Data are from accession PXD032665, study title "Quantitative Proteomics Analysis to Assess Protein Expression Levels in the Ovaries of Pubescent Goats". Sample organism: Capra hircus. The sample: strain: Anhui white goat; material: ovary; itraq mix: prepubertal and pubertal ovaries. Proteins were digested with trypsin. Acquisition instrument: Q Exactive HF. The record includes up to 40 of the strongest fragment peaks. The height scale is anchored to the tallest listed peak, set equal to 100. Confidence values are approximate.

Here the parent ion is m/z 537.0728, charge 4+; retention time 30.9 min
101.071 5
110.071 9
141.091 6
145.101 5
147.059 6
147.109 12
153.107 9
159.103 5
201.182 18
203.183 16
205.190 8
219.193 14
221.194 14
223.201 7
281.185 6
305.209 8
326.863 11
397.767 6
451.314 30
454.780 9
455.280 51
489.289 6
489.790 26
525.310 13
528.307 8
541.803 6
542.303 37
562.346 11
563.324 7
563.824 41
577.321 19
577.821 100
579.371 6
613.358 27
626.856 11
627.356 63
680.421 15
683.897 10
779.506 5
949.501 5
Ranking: {"(itraq8)-GK(itraq8)DC(pam)AVIVTQK(itraq8)": 0.90}
PTMs: an iTRAQ 8-plex tag on the N-terminus, an iTRAQ 8-plex tag on K2, propionamide on C4 and an iTRAQ 8-plex tag on K11 | Chemical formula: C73[13C]21H165N24[15N]3O26S | Monoisotopic mass: 2144.2755 Da | Precursor error: -6.3 ppm | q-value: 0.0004 | Neutral mass: 2144.262 Da | Residues whose order the peaks leave open: G1-K2
Fragment matches:
101.071	immonium Q
305.209	cleaved tag
397.767	b2^2
451.314	y1
455.280	b3^2
542.303	b4^2
562.346	y2-NH3
577.821	b5^2
579.371	y2
627.356	b6^2
680.421	y3
683.897	b7^2